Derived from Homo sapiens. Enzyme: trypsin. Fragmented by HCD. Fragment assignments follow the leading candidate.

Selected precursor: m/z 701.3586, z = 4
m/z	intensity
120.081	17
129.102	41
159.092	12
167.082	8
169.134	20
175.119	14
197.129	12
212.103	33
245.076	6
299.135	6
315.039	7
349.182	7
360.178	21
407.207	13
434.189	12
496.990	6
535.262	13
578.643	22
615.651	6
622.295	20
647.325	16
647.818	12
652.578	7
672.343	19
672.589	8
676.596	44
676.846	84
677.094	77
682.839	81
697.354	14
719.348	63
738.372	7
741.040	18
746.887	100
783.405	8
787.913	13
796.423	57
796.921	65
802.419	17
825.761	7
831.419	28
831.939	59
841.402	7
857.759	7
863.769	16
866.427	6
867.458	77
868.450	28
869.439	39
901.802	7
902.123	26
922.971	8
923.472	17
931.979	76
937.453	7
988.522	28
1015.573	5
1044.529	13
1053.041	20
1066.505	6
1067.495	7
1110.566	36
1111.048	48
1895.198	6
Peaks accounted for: 120.081 imm(F), 159.092 imm(W), 169.134 a2, 175.119 y1, 197.129 b2, 212.103 internal PN, 245.076 internal DE, 299.135 internal PNS, 349.182 y3, 360.178 y6(2+), 535.262 y4, 578.643 y16(3+), 622.295 y5, 647.325 y11(2+), 676.596 y25(4+), 676.846 y25(4+) M+1, 677.094 y25(4+) M+2, 682.839 y12(2+), 719.348 y6, 738.372 y13-17(2+), 746.887 y13(2+), 783.405 y21(3+), 787.913 y14-17(2+), 796.423 y14(2+), 796.921 y14(2+) M+1, 802.419 y22(3+), 831.419 y23(3+), 831.939 y15(2+), 867.458 y16(2+), 869.439 y24(3+), 922.971 y17-18(2+), 923.472 y17-17(2+), 931.979 y17(2+), 937.453 y8, 988.522 y18(2+), 1044.529 y19-17(2+), 1053.041 y19(2+), 1066.505 y9, 1110.566 y20(2+)
Possible sequences: {"VPNSGKDEIEAAVKAAREAFPSWSSR": "99%"}
Mods: none; Molecular formula: C122H192N36O40; Intensity explained: 79%; Bond coverage: 22 of 25; Taxon: Homo sapiens